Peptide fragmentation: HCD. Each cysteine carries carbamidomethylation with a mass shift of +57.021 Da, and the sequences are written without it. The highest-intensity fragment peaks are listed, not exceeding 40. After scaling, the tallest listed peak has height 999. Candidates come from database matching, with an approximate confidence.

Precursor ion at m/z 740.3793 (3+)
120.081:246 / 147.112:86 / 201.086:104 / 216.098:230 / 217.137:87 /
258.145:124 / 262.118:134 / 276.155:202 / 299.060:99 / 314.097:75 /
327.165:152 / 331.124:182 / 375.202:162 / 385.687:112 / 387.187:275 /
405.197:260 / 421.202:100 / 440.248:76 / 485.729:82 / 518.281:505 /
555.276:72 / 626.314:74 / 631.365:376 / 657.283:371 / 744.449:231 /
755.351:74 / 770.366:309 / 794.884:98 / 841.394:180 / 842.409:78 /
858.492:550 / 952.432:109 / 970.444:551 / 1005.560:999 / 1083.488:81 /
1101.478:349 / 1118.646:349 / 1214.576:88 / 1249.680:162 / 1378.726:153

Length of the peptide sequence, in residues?
Its length is 19 residues.

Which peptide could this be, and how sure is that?
SQDPTQLAEMIFNLLLEEK, 99%

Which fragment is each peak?
F immonium = 120.081 | y1+ = 147.112 | internal-AE = 201.086 | b2+ = 216.098 | y2-H2O+ = 258.145 | internal-FN = 262.118 | y2+ = 276.155 | b3-NH3+ = 314.097 | internal-PTQ = 327.165 | b3+ = 331.124 | internal-IFN = 375.202 | y3-H2O+ = 387.187 | y3+ = 405.197 | internal-PTQL = 440.248 | y4+ = 518.281 | y5+ = 631.365 | b6+ = 657.283 | y6+ = 744.449 | b7+ = 770.366 | y7+ = 858.492 | b9-H2O+ = 952.432 | b9+ = 970.444 | y8+ = 1005.560 | b10+ = 1101.478 | y9+ = 1118.646 | b11+ = 1214.576 | y10+ = 1249.680 | y11+ = 1378.726

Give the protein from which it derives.
Signal transducer and activator of transcription 2 (STAT2, P52630), residues 98 to 116.